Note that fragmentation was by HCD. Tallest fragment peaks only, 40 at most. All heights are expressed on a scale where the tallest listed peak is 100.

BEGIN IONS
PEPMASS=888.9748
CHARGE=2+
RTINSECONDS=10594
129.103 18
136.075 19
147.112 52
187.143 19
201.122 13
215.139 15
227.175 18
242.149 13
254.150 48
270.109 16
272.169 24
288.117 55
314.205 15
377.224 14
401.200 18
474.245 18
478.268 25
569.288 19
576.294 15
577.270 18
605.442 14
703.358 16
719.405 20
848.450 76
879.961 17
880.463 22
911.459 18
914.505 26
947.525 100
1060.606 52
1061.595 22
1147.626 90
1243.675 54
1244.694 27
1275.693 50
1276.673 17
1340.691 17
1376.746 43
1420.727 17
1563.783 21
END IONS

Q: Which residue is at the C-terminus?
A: Lysine (K)

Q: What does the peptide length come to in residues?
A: 16 residues in total.

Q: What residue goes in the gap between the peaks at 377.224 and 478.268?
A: The distance between the peaks is 101.044, which fits the residue mass of threonine (T), 101.048.

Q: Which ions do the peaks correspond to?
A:
y_1	147.11
y_3	377.22
y_4	478.27
y_6	719.41
y_7	848.45
y_8	947.53
y_9	1060.61
y_10	1147.63
y_11	1275.69
y_12	1376.75
b_2	215.14
b_4	401.20
y_1-H2O	129.10
b_3-H2O	254.15
a_2	187.14
parent-H2O²⁺	879.96
parent-NH3²⁺	880.46
internal SL	201.12
internal QL	242.15
internal TGE-H2O	270.11
internal TGE	288.12

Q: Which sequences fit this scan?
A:
  LTGETQSLVEQLTMVK (confidence 99%)